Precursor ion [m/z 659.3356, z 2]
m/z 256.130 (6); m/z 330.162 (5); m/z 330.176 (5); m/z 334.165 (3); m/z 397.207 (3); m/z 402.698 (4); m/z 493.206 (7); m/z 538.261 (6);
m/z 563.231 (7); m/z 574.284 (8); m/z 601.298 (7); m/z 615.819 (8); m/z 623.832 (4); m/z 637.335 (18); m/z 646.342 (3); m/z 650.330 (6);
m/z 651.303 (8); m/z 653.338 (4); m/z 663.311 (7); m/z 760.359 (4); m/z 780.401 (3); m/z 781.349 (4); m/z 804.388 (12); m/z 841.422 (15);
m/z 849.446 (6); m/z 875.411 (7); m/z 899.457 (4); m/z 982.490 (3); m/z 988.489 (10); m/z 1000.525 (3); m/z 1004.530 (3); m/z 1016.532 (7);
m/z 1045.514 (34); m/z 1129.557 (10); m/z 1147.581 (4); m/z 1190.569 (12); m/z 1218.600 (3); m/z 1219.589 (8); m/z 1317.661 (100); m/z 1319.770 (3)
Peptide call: SK(cam)GFGFVSFER, likely, 65%; else (cam)-SKGFGFVSFER, unlikely, 10%; else other, unlikely, 25%
The fragments leave the site open.
Neutral mass: 1316.657 Da
Peak identities (first sequence): b2-NH3 at 256.130, b3 at 330.176, y4 at 538.261, y10(2+) at 615.819, y5 at 637.335, precursor-H2O(2+) at 650.330, b7 at 780.401, y7 at 841.422, y8 at 988.489, y9 at 1045.514, precursor at 1317.661

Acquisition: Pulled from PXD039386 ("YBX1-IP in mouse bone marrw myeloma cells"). Species: Mus musculus. Sample details: material: bone marrow myeloma cells; treatment: immunoprecipitation with anti-YBX1 antibody; extract: YBX1 immunoprecipitate, in-gel trypsin digest. Digested with trypsin. Note that the data were acquired on Q Exactive HF with CID fragmentation.